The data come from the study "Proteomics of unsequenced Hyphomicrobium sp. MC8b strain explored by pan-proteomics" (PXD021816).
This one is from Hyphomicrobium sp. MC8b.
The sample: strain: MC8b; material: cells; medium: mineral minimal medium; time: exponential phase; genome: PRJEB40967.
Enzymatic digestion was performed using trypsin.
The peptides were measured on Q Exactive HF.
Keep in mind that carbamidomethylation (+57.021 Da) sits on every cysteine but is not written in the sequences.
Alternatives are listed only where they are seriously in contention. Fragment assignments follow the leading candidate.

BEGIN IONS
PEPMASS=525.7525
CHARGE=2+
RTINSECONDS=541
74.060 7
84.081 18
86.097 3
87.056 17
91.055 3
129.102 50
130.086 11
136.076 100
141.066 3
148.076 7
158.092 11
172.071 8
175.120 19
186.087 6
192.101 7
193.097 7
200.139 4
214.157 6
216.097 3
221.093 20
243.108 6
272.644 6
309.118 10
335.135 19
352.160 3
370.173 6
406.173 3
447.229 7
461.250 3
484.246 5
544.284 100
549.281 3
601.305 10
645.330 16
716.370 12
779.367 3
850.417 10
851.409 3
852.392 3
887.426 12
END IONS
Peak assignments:
* 136.08 = imm(Y)
* 544.28 = y5
* 221.09 = b2
* 175.12 = y1
* 335.14 = b3
* 87.06 = imm(N)
* 645.33 = y6
* 716.37 = y7
* 887.43 = y9
* 158.09 = y1-NH3
* 172.07 = internal-GN
* 447.23 = y4
* 193.10 = a2
* 74.06 = imm(T)
* 243.11 = internal-GNA
* 186.09 = internal-NA
* 370.17 = internal-PGSQ
* 272.64 = y5²⁺
* 406.17 = b4
* 216.10 = internal-SQ
Interpretation: YGNATPGSQR
Match confidence: secure
PTMs: none; Calculated monoisotopic mass: 1049.4890 Da; Error: +1.4 ppm; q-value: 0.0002; From protein: Peptidoglycan-associated lipoprotein (pal, A0A1I7MZL0)